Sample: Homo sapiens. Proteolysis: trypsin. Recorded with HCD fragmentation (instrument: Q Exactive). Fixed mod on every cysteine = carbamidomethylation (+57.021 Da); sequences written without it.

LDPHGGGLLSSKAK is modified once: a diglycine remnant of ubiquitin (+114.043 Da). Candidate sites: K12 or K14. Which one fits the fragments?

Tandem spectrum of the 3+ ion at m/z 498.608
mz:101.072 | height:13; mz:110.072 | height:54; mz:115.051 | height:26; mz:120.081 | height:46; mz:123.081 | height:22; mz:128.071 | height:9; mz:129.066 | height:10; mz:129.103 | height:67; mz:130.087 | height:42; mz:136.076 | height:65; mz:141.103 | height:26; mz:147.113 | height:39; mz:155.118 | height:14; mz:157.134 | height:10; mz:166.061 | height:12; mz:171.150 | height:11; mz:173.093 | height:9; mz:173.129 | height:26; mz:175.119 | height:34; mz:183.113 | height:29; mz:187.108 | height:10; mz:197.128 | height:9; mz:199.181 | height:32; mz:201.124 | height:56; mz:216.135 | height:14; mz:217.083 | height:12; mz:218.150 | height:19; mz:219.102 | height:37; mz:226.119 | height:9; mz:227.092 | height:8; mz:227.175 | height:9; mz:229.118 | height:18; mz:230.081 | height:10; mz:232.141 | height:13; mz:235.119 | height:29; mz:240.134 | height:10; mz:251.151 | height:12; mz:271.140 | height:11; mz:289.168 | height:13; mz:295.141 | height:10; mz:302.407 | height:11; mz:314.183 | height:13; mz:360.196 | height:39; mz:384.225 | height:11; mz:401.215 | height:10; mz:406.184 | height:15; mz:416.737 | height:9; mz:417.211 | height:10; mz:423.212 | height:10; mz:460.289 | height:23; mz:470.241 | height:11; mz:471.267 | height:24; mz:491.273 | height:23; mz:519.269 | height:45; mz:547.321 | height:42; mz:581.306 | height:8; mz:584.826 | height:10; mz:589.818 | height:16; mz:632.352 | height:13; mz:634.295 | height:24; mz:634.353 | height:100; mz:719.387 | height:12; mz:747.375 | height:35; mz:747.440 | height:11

The site is K12, that is, LDPHGGGLLSSK[GG]AK. With the modification on K12 there is a fit to y1 at 147.113 and y2 at 218.150; with it on K14 there is not.

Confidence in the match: very high
Matched peaks:
ion	m/z
y1	147.113
y2	218.150
y3	460.289
y4	547.321
y5	634.353
y6	747.440
y11^2+	584.826
b2	229.118
b7	634.295
b8	747.375
y1-H2O	129.103
y1-NH3	130.087
a2	201.124
a8	719.387
int SK[GG]A	401.215
int PHGGG	406.184
int SSK[GG]	417.211
int PHGGGL	519.269
immonium H	110.072